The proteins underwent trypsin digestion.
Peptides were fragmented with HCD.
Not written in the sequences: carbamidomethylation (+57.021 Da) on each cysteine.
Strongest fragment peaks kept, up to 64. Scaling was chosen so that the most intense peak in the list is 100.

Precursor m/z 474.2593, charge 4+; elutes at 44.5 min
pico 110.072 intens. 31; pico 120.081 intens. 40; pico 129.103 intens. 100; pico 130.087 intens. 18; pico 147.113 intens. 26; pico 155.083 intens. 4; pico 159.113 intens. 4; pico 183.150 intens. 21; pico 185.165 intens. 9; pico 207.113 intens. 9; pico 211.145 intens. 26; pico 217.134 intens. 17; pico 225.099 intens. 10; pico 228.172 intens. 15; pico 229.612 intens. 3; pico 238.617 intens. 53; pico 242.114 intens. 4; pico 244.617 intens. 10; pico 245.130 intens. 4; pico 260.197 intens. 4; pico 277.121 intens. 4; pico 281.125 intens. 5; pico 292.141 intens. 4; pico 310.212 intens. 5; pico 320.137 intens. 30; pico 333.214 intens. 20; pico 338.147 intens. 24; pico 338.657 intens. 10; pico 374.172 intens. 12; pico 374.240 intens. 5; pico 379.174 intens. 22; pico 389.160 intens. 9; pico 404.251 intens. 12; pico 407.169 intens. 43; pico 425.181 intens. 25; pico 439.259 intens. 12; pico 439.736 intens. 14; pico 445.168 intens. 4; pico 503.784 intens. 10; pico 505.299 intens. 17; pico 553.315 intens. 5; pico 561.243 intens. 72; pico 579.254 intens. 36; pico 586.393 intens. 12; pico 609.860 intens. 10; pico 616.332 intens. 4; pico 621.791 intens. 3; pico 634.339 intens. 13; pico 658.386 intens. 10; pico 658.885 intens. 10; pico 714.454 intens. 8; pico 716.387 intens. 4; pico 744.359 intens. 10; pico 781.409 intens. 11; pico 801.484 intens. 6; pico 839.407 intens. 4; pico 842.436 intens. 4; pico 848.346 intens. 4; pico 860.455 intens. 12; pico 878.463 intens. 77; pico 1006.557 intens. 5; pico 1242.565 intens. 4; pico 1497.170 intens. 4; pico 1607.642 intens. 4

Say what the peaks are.
imm(H) (110.072); imm(F) (120.081); y1-H2O (129.103); y1-NH3 (130.087); y1 (147.113); internal PG (155.083); internal PL-CO (183.150); internal PL (211.145); internal PF-CO (217.134); internal HS (225.099); y2-H2O (228.172); internal SPG (242.114); internal PF (245.130); internal FE (277.121); b6-H2O(2+) (281.125); internal PLV (310.212); b3-H2O (320.137); y3 (333.214); b3 (338.147); b7(2+) (338.657); internal PFE (374.172); internal HSPG (379.174); y4 (404.251); b4-H2O (407.169); b4 (425.181); y12(3+) (439.259); y8(2+) (439.736); y9(2+) (503.784); y5 (505.299); y10(2+) (553.315); b6-H2O (561.243); b6 (579.254); y11(2+) (609.860); y6-H2O (616.332); y6 (634.339); y12(2+) (658.386); y12(2+) iso1 (658.885); y7 (781.409); y8-H2O (860.455); y8 (878.463); y9 (1006.557)

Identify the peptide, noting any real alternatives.
EAHSPGPLVKPFETASVK
Reliability: almost certain, 99%

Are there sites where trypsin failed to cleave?
The peptide contains none.

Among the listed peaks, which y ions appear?
y1, y3, y4, y5, y6, y7, y8, y9, y10, y11 and y12.